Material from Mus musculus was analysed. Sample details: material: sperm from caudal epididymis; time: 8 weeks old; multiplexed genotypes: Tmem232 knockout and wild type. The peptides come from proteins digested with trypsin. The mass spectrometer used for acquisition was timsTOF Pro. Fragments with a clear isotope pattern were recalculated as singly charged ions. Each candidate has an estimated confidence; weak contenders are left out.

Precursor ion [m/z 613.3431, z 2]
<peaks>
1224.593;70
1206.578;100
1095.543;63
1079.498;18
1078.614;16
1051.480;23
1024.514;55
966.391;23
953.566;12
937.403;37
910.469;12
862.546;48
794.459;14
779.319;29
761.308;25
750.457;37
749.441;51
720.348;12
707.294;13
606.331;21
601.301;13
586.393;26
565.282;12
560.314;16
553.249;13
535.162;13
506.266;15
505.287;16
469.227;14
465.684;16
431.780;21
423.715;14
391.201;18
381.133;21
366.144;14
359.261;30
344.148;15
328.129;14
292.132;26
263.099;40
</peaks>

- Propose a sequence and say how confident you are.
  FDTIYQVLVK (confident)

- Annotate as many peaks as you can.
  b2: 263.099
y3: 359.261
y7^2+: 431.780
y5: 586.393
y6: 749.441
y7: 862.546
y9: 1078.614

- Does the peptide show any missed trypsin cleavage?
  No, none.

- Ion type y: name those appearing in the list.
  y3, y5, y6, y7 and y9.

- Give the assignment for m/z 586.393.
  The ion y5 accounts for m/z 586.393: the last 5 residues (QVLVK), charge 1+.

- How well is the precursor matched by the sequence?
  Calculation gives m/z 613.3450, hence an error of -3.1 ppm.